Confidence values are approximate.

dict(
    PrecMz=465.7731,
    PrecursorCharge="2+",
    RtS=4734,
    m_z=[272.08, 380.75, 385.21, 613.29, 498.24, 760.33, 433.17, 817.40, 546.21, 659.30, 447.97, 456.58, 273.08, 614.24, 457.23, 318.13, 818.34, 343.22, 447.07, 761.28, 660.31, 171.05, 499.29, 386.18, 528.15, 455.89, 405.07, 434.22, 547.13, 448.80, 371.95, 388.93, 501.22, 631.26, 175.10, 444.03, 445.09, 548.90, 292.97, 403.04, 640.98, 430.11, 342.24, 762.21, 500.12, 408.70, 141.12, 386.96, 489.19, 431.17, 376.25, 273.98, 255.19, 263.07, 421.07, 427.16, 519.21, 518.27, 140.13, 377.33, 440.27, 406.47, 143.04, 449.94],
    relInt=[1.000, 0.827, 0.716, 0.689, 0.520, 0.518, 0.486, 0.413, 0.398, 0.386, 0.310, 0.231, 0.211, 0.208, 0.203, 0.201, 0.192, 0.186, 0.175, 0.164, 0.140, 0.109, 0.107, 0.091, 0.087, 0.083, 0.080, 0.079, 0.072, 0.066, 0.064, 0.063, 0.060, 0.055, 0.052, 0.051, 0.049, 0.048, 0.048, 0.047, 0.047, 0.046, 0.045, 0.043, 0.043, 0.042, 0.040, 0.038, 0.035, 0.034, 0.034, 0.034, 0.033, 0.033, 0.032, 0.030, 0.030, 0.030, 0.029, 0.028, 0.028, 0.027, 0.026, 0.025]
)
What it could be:
  AVFIIDPR, 0.75
  AVFIDIPR, 0.20
Fragment assignments, assuming the first: y1 = 175.10, y2 = 272.08, y5 = 613.29, y6 = 760.33, y6^2 = 380.75, b2 = 171.05, b3 = 318.13, b6 = 659.30, a2 = 143.04, prec-18^2 = 456.58, y5 M+1 = 614.24, b6 M+1 = 660.31, y6 M+1 = 761.28

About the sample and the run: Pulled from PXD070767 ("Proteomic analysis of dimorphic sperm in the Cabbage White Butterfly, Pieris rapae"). The origin of the sample is Pieris rapae rapae. Experimental condition: health: wild-caught adult male. Digest: trypsin. MS2 spectra: CID, acquired on Orbitrap Fusion Lumos. Fragment tolerance: 0.5 m/z.